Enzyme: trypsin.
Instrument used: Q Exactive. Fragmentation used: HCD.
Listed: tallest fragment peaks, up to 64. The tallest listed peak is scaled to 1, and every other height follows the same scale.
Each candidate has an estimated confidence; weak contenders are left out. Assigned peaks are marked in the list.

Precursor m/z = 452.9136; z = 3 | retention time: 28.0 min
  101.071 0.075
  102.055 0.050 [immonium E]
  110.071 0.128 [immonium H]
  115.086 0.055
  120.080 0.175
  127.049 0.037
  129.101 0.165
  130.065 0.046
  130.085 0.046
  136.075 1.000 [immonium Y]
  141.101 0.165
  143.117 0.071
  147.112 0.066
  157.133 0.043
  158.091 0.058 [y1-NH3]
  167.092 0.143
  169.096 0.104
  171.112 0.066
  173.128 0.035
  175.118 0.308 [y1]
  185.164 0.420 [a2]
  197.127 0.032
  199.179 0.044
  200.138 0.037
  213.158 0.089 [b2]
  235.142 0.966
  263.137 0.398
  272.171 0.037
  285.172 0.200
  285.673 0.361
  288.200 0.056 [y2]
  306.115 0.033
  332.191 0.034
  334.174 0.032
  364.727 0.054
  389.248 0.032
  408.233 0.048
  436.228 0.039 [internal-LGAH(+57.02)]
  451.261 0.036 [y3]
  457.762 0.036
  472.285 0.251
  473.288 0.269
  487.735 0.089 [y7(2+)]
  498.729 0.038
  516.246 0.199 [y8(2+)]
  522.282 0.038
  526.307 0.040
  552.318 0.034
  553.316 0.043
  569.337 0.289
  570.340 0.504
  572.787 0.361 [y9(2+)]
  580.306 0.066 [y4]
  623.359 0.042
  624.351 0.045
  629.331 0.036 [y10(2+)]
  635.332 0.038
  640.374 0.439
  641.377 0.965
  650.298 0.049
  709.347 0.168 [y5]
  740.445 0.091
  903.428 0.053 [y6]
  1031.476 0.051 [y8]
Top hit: VILGAH(+57.02)EEYIR
Match probability: 0.90
Modified residues: carbamidomethylation on H6
Chemical formula: C61H97N17O18
Calculated monoisotopic mass: 1355.7197 Da
Precursor mass error: -0.6 ppm
Share of listed intensity explained: 32%
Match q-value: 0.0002
Residues the ladder does not order: none